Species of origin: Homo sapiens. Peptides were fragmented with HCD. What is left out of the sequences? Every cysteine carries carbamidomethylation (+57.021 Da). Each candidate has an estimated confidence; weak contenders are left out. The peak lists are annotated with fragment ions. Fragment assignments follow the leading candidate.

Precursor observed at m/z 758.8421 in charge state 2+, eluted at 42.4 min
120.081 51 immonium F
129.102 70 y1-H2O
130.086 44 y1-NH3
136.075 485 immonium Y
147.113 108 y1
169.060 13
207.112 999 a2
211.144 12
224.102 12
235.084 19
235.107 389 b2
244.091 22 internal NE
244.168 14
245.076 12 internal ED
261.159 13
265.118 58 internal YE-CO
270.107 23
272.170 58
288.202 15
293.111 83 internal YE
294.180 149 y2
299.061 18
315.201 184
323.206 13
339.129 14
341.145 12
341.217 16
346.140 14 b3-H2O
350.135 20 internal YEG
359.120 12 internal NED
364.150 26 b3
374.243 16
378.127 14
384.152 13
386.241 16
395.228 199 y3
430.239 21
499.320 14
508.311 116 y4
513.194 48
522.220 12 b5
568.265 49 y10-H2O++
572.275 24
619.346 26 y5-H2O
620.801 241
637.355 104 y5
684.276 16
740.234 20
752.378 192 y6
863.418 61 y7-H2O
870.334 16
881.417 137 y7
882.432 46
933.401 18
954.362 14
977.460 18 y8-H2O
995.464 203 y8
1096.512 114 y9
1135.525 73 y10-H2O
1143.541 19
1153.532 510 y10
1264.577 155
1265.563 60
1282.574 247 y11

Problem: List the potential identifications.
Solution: AYEGTNEDELTFK (0.99)

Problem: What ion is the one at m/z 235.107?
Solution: Ion b2 is the peak at m/z 235.107: the first 2 residues (AY), charge 1+.